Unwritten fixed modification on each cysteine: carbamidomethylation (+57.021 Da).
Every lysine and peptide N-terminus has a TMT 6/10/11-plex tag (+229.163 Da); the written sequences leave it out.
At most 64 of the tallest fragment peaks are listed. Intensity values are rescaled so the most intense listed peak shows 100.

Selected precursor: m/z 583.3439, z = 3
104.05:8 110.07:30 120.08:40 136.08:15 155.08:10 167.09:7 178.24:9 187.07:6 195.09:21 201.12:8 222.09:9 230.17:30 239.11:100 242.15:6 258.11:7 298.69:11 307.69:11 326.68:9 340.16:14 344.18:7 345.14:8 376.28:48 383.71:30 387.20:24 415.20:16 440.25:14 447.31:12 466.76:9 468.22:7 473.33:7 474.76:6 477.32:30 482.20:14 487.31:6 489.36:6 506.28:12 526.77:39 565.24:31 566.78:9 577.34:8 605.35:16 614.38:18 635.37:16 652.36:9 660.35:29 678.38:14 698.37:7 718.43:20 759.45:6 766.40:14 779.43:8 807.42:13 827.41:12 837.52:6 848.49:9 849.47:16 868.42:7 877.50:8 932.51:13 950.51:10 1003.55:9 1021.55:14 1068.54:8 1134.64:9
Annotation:
104.05 immonium M
110.07 immonium H
120.08 immonium F
230.17 whole tag
298.69 y3-H2O++
307.69 y3++
376.28 y1+
477.32 y2+
577.34 precursor-H2O+++
605.35 b3+
614.38 y3+
718.43 b4+
849.47 b5+
932.51 b6-H2O+
950.51 b6+
1003.55 b7-H2O+
1021.55 b7+
1134.64 b8+
Match: VFELMTALHTK - very strong, 99%
Precursor mass error: -0.5 ppm
Bonds covered: 8 of 10
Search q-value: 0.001
Protein match: Proteasome activator complex subunit 1 (PSME1, A0ABI7ZZE2)
Species: Felis catus
Measured neutral mass: 1747.010 Da

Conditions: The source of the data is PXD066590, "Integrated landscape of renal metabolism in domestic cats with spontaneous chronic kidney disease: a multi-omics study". The sample is from Felis catus. Peptides were generated by digestion with trypsin. The experiment used Orbitrap Fusion Lumos as its mass spectrometer.